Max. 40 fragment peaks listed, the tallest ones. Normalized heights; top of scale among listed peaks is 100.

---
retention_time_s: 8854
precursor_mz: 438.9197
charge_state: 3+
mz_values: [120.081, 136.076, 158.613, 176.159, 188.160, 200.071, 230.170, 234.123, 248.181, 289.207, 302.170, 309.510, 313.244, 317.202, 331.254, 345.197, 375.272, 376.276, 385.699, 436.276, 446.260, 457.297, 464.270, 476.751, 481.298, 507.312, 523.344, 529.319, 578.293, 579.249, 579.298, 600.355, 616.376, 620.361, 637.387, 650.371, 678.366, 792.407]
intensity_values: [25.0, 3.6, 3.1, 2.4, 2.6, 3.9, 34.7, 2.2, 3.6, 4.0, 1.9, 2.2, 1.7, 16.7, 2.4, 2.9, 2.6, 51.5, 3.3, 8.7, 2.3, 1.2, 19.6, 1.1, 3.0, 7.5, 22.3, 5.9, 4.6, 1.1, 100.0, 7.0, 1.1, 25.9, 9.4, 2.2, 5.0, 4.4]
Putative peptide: [TMT6plex]-SFDVNFK[TMT6plex] (99%)
Modifications: a TMT 6/10/11-plex tag on the N-terminus and a TMT 6/10/11-plex tag on K7
Formula: C56[13C]8H97N11[15N]2O16
Precursor neutral mass: 1313.737 Da
Annotated peaks:
376.276 y1
523.344 y2
637.387 y3
317.202 b1
464.270 b2
579.298 b3
678.366 b4
792.407 b5
620.361 y3-NH3
446.260 b2-H2O
289.207 a1
436.276 a2
650.371 a4
120.081 imm F
230.170 whole tag

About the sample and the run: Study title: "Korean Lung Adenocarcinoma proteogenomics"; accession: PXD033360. Sample from Homo sapiens. Conditions of this sample: material: lung tissue; clinical group: never-smoker lung adenocarcinoma without EGFR or ALK alteration; extract: tryptic peptides, high-pH reversed-phase fraction, global proteome; fraction: 11. The peptides result from digestion with trypsin. The measurements used Q Exactive as the mass spectrometer and HCD for fragmentation.